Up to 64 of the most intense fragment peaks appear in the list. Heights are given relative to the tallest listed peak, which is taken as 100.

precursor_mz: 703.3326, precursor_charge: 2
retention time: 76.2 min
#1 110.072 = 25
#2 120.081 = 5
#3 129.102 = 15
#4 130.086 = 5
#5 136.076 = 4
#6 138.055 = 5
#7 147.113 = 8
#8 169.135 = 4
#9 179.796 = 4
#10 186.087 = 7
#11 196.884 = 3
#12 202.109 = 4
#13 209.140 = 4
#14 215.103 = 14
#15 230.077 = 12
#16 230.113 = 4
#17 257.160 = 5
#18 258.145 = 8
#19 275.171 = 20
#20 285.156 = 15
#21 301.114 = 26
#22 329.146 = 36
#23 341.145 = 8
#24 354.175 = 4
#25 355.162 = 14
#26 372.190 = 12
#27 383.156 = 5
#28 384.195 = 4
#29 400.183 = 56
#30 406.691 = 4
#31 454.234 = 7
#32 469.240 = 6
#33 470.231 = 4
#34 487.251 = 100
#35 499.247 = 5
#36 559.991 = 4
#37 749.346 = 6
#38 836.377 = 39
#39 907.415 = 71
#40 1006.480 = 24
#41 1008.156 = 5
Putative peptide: VDNAVASFDPDQK, confident
Modified residues: none
Calculated monoisotopic mass: 1404.6521 Da
Mass error: -1.0 ppm
Explained intensity: 83%
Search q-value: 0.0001
Order taken from the database: V1-D2, F8-D9, P10-D11
Annotation:
487.251  y4
907.415  y8
400.183  b4
836.377  y7
329.146  b3
301.114  internal-DNA
1006.480  y9
275.171  y2
285.156  internal-NAV
129.102  y1-H2O
215.103  b2
230.077  internal-DN
372.190  y3-H2O
341.145  internal-PDQ
147.113  y1
258.145  y2-NH3
186.087  internal-NA
469.240  y4-H2O
749.346  y6
257.160  y2-H2O
130.086  y1-NH3
120.081  imm(F)
499.247  b5
383.156  b4-NH3

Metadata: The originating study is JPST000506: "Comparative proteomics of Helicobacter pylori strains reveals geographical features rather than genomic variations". Conditions of this sample: organism: Helicobacter pylori. The protease used was trypsin.